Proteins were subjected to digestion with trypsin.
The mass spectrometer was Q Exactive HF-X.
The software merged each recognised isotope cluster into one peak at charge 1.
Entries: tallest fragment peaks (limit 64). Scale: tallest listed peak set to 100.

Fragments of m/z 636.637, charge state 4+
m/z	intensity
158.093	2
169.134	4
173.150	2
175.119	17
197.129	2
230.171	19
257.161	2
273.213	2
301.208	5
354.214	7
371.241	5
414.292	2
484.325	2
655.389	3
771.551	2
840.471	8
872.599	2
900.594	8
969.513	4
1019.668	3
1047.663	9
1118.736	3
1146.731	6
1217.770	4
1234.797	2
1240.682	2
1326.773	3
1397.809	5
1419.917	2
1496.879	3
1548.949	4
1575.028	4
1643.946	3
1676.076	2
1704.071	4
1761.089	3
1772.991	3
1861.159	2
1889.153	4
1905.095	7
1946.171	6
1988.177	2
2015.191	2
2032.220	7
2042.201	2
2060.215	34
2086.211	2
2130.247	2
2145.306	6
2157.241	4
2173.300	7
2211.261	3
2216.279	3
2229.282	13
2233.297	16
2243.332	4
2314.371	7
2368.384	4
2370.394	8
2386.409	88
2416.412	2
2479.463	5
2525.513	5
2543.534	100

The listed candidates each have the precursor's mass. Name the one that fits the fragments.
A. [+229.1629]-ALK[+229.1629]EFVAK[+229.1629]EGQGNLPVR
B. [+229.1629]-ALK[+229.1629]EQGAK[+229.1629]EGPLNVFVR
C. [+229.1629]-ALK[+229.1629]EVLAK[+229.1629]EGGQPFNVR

The answer is A, [+229.1629]-ALK[+229.1629]EFVAK[+229.1629]EGQGNLPVR. For the b and y ions, the match counts are 27 for A, 9 for B and 9 for C.

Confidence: 0.99
Fragment assignments: 158.09 (y1-NH3), 175.12 (y1), 230.17 (whole tag), 257.16 (y2-NH3), 273.21 (a1), 301.21 (b1), 354.21 (y3-NH3), 371.24 (y3), 414.29 (b2), 484.33 (y4), 655.39 (y6), 771.55 (b3), 840.47 (y8), 872.60 (a4), 900.59 (b4), 969.51 (y9), 1019.67 (a5), 1047.66 (b5), 1118.74 (a6), 1146.73 (b6), 1217.77 (b7), 1326.77 (y10), 1397.81 (y11), 1496.88 (y12), 1575.03 (b8), 1643.95 (y13), 1676.08 (a9), 1704.07 (b9), 1761.09 (b10), 1772.99 (y14), 1861.16 (a11), 1889.15 (b11), 1946.17 (b12), 2032.22 (a13), 2042.20 (b13-H2O), 2060.22 (b13), 2130.25 (y15), 2145.31 (a14), 2173.30 (b14), 2243.33 (y16), 2543.53 (precursor)